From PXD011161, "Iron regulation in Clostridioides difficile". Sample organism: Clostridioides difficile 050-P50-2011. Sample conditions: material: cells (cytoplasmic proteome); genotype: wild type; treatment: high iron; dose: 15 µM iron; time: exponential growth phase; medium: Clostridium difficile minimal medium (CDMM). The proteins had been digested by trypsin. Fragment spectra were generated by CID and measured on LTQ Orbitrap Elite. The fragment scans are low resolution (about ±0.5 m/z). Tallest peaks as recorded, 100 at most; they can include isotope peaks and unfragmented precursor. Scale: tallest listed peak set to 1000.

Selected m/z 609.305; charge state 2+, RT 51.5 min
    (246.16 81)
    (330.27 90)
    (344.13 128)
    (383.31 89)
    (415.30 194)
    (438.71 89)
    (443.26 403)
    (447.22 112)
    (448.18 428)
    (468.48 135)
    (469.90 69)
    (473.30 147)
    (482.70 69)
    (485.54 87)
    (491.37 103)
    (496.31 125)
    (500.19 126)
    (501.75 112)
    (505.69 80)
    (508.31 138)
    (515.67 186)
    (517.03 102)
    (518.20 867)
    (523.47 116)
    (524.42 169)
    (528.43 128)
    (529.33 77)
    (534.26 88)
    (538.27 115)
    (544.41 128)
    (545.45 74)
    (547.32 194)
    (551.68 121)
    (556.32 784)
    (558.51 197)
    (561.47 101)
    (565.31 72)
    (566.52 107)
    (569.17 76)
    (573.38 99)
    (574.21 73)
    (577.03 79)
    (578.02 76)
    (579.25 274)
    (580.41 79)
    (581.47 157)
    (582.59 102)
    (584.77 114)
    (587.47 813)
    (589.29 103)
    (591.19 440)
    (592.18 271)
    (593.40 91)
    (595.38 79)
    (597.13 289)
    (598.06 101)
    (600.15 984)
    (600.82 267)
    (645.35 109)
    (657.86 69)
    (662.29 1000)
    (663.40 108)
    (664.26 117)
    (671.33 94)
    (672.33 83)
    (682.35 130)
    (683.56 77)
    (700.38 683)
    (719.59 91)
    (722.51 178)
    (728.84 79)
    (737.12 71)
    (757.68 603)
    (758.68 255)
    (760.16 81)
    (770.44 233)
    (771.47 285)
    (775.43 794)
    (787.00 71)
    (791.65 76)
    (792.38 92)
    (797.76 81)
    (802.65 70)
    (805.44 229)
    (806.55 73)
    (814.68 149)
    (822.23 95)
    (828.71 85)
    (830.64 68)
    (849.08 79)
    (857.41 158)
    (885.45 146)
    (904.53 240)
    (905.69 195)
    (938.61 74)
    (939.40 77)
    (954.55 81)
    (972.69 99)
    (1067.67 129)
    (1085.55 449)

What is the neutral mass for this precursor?
1216.595 Da, calculated as (m/z − 1.00728) × 2.

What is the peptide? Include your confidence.
IDDVLGSANSIN
Assignment confidence: 99%

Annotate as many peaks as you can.
662.29 is y7, 600.15 is precursor-18^2, 518.20 is y5, 775.43 is y8, 556.32 is b5, 700.38 is b7, 1085.55 is b11, 443.26 is b4, 771.47 is b8, 415.30 is a4, 857.41 is y9-17 or a9, 885.45 is b9, 682.35 is b7-18, 344.13 is b3, 538.27 is b5-18, 447.22 is y4, 645.35 is y7-17, 663.40 is y7+i, 246.16 is y2, 954.55 is b10-18, 595.38 is b6-18

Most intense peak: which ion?
The m/z 662.29 peak is y7, meaning the last 7 residues (GSANSIN), charge 1+.

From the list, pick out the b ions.
b3, b4, b5, b7, b8, b9 and b11.